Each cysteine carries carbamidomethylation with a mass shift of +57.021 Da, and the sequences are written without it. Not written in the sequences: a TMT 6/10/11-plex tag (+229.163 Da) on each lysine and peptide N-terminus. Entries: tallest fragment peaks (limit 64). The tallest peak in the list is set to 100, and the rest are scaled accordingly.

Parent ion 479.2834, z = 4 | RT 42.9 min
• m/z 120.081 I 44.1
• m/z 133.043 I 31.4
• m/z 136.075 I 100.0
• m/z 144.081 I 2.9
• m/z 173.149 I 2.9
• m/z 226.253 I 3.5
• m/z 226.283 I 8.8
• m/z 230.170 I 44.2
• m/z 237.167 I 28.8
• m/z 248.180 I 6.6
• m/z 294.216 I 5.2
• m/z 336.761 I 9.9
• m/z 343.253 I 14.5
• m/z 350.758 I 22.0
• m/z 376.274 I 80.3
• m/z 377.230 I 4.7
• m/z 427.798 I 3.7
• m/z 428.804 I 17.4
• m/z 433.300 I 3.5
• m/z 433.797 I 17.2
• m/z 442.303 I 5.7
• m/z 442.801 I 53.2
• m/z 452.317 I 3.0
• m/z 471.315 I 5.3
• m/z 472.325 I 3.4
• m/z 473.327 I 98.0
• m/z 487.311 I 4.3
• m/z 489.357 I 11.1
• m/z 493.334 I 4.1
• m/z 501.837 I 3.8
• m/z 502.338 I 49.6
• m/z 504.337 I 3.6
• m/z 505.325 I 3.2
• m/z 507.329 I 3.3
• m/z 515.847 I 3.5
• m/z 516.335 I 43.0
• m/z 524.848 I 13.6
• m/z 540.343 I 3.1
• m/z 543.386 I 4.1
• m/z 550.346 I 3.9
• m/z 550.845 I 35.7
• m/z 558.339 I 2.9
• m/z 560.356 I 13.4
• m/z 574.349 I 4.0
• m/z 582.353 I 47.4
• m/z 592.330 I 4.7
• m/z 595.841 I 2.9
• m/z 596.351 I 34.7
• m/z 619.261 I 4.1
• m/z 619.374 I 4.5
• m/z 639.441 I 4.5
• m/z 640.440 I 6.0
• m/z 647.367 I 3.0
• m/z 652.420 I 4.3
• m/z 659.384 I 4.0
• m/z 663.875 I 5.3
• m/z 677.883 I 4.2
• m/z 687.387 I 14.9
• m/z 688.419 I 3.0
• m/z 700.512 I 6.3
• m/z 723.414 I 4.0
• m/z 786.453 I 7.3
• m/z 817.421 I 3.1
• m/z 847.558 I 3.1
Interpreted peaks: 136.075 is imm Y, 473.327 is y2, 376.274 is y1, 442.801 is b4²⁺, 230.170 is intact tag, 120.081 is imm F, 516.335 is b5²⁺, 596.351 is b6²⁺, 133.043 is imm C(cam), 237.167 is y2²⁺, 350.758 is b2²⁺, 433.797 is b4-H2O²⁺, 560.356 is y3, 700.512 is b2, 294.216 is b1²⁺, 677.883 is b7²⁺, 723.414 is y4, 507.329 is b5-H2O²⁺
Likeliest peptide: KIPSFCYSPK
How sure: high, 99%
Modified residues: only the fixed ones
Mass error: -0.4 ppm
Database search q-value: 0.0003
Protein: Tissue factor pathway inhibitor 2 (TFPI2, P48307)
Stretches of unproven order: P3-S4

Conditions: Organism: Homo sapiens. Conditions of this sample: strain: SaOS-2; material: osteosarcoma cells; tmt mix: MST4 overexpression and empty vector control, three replicates each. The proteins were cleaved with trypsin. Instrument: Orbitrap Fusion (fragmentation by HCD).